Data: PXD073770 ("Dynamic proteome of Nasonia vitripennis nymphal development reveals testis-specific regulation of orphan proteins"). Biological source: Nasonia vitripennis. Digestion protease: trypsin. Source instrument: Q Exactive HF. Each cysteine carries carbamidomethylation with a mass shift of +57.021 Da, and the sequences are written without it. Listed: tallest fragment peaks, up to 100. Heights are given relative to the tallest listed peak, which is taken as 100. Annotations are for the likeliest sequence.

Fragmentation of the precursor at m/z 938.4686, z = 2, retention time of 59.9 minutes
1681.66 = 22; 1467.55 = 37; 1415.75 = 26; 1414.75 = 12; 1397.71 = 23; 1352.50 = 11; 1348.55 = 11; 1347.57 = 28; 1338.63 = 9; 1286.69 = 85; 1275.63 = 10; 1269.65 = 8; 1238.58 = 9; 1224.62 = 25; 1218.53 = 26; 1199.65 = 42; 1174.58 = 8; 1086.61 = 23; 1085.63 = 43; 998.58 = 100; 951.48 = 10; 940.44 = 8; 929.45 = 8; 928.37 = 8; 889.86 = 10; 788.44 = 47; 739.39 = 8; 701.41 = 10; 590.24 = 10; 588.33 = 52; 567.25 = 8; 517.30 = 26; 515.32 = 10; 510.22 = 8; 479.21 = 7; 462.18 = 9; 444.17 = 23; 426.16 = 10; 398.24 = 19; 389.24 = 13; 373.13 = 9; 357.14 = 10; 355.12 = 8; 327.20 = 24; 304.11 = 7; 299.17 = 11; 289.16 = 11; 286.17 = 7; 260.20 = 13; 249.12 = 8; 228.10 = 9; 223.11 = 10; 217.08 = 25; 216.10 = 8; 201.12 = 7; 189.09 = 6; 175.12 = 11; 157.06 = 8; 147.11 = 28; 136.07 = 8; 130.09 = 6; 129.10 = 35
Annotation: 147.11 -> y1 +K | 260.20 -> y2 +I | 389.24 -> y3 +E | 517.30 -> y4 +Q | 588.33 -> y5 +A | 701.41 -> y6 +L | 788.44 -> y7 +S | 998.58 -> y9 +PI | 1085.63 -> y10 +S | 1199.65 -> y11 +N | 1286.69 -> y12 +S | 1414.75 -> y13 +Q | 217.08 -> b2 +SE | 304.11 -> b3 +S | 462.18 -> b5 +SA | 590.24 -> b6 +Q | 129.10 -> y1-18 | 130.09 -> y1-17 | 1269.65 -> y12-17 | 1397.71 -> y13-17 | 373.13 -> b4-18 | 444.17 -> b5-18 | 189.09 -> a2 | 929.45 -> precursor-18^2+ | 201.12 -> int. IS | 216.10 -> int. QS
Assignment: SESSAQSNSPISLAQEIK, probability 99%
Modified residues: none
Precursor mass error: +0.3 ppm
Share of listed intensity explained: 58%
Backbone bonds with an ion: 14 of 17
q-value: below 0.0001
Source protein: Bifunctional glutamate/proline--tRNA ligase (A0A7M7QFY7)
Species: Nasonia vitripennis